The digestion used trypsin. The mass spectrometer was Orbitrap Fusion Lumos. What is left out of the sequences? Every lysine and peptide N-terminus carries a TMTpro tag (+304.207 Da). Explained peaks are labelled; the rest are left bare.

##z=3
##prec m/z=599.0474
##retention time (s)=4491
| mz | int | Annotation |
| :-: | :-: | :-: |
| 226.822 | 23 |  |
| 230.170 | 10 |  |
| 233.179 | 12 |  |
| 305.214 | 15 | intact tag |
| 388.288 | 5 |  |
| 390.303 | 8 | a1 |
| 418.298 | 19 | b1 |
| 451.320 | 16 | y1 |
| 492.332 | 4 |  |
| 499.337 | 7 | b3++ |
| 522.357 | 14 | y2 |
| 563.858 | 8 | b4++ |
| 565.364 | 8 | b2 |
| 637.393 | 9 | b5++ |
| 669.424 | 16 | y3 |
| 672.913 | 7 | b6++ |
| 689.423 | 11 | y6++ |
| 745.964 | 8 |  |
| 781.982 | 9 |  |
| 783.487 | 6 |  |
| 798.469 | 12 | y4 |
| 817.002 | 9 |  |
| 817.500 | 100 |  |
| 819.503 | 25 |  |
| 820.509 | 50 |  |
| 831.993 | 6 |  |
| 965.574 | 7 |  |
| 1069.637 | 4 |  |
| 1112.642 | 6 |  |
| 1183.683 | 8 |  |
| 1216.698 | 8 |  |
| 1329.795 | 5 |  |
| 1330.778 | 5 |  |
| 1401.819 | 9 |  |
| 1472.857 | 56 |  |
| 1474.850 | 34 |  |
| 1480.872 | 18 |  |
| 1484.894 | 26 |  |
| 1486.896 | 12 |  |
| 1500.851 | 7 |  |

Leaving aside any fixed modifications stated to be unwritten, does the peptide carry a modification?
None.

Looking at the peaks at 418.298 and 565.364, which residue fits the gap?
The spacing of 147.066 matches phenylalanine (F), whose residue mass is 147.068.

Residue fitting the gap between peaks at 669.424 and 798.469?
Subtraction gives 129.045, which matches the residue mass of glutamate (E) (129.043).

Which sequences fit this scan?
LFKEFAK
Conf.: confident, 99%

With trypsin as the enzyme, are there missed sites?
1 altogether: after K3.